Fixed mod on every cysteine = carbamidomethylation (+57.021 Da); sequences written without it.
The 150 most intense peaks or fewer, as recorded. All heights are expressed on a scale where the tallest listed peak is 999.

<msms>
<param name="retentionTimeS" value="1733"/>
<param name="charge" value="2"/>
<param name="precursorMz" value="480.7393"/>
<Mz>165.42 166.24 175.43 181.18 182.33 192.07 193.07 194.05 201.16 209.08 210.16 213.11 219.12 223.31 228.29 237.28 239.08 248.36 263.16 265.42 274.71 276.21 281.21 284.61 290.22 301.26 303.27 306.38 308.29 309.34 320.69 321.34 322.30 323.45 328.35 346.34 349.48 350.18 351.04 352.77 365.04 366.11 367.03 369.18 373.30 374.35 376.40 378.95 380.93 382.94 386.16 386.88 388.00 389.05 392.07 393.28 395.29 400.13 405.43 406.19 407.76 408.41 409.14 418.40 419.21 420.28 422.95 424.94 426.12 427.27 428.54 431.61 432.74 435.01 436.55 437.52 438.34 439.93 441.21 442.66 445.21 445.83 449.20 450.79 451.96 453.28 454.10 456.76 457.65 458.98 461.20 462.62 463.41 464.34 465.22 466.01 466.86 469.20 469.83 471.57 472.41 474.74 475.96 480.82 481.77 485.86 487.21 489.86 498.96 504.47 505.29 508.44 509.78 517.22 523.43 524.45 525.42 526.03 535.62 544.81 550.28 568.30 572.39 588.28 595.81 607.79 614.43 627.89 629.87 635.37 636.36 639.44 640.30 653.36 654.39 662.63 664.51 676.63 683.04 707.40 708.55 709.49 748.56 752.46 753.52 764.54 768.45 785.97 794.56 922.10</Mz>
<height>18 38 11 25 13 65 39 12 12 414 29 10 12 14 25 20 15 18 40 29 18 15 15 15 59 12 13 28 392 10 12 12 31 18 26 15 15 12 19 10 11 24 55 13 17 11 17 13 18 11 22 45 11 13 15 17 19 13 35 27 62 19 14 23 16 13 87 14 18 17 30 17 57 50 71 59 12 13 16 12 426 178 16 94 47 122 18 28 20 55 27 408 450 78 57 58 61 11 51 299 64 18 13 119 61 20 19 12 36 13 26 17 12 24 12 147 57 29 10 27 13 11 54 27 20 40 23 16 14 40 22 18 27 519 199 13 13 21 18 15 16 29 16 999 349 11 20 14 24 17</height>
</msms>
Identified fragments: y2 at 322.30; y3 at 453.28; y4 at 524.45; y5 at 653.36; y6 at 752.46; y7(2+) at 445.21; b2 at 209.08; b3 at 308.29; y5-H2O at 635.37; b3-H2O at 290.22; a2 at 181.18; parent-H2O(2+) at 471.57; y3 iso1 at 454.10; y4 iso1 at 525.42; y5 iso1 at 654.39; y6 iso1 at 753.52
Potential peptides:
  AHVEAMFR (prob. 99%)
Mods: none; Formula: C42H65N13O11S; Calculated monoisotopic mass: 959.4647 Da; Mass error: -0.7 ppm; Backbone bonds with an ion: 6 of 7; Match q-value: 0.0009; From protein: Sel1like, putative (ACA1_358620, L8GL67); Species: Acanthamoeba castellanii; Neutral mass: 959.464 Da

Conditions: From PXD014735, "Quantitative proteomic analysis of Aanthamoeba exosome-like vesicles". The specimen is from Acanthamoeba castellanii. Experimental condition: strain: ATCC 30010; material: extracellular vesicles from culture supernatant; medium: PYG medium (proteose peptone yeast extract glucose); extract: exosome-like vesicle protein, trypsin digest, desalted. Proteolysis was carried out with trypsin. Instrument used: LTQ Orbitrap. Fragmentation used: CID. Low-resolution MS/MS; allow 0.5 m/z on fragment masses.